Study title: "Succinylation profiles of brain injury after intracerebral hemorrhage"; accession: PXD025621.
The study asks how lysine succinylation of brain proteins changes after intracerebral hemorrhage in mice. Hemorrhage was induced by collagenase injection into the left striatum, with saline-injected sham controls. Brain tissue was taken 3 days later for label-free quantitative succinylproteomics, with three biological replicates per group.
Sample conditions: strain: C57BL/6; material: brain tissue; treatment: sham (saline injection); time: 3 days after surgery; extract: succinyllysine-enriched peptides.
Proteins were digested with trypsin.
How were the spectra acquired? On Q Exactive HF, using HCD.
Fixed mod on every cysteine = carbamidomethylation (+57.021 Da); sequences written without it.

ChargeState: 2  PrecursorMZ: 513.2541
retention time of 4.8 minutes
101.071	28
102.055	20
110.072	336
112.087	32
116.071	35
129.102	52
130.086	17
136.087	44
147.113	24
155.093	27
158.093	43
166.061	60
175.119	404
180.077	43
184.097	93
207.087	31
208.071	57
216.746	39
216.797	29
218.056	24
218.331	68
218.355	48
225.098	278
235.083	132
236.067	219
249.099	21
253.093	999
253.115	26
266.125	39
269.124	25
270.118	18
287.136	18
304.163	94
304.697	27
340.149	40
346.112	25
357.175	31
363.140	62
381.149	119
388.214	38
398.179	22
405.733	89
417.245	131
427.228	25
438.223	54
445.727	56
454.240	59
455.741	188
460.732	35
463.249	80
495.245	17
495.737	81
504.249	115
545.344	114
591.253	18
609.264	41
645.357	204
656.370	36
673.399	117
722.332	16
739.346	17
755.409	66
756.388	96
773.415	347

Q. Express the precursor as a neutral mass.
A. That works out to 1024.494 Da: (m/z − 1.00728) × 2.

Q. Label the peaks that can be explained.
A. 175.119 = y1+ +R | 304.163 = y2+ +E | 417.245 = y3+ +L | 645.357 = y4+ +K(+100.02) | 773.415 = y5+ +Q | 455.741 = y6++ +H | 253.093 = b2+ +DH | 381.149 = b3+ +Q | 609.264 = b4+ +K(+100.02) | 158.093 = y1-NH3+ | 287.136 = y2-NH3+ | 755.409 = y5-H2O+ | 756.388 = y5-NH3+ | 235.083 = b2-H2O+ | 363.140 = b3-H2O+ | 591.253 = b4-H2O+ | 225.098 = a2+ | 504.249 = prec-H2O++ | 266.125 = int(HQ) | 357.175 = int(QK(+100.02)) | 101.071 = Q immonium | 102.055 = E immonium | 110.072 = H immonium | 112.087 = R-NH3 immonium

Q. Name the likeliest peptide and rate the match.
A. DHQK(+100.02)LER (99%)